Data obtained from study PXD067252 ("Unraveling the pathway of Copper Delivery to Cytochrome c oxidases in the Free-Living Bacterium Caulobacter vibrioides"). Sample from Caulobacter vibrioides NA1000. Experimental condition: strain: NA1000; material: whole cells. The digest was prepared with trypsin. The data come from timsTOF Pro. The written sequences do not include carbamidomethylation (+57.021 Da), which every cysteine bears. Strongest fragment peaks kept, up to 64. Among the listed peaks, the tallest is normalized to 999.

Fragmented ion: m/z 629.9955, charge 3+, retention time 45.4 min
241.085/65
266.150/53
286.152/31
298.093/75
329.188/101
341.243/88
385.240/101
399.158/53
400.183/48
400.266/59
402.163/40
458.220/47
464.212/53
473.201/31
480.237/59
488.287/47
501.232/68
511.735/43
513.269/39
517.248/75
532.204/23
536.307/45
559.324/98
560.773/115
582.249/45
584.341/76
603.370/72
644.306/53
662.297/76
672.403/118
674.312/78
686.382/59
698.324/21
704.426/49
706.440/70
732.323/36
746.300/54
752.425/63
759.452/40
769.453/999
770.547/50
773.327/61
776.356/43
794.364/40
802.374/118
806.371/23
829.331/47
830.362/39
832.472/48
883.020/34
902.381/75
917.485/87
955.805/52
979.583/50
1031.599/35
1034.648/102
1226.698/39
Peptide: GQESFIDASAIPLAALER
Confidence: 90%
Other possibilities: none
Mods: none; Molecular formula: C83H134N22O28; Monoisotopic mass: 1886.9738 Da; Mass error: -4.8 ppm; Matched intensity: 36%; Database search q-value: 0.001; Protein: TonB-dependent receptor (CCNA_00615, A0A0H3C5V2); Position in protein: 179-196; Taxon: Caulobacter vibrioides
Peak assignments: 286.152 (y2-18), 402.163 (b4), 488.287 (y4), 532.204 (b5-17), 559.324 (y5), 644.306 (b6-18), 672.403 (y6), 752.425 (y7-17), 769.453 (y7), 830.362 (b8-18), 1226.698 (y12)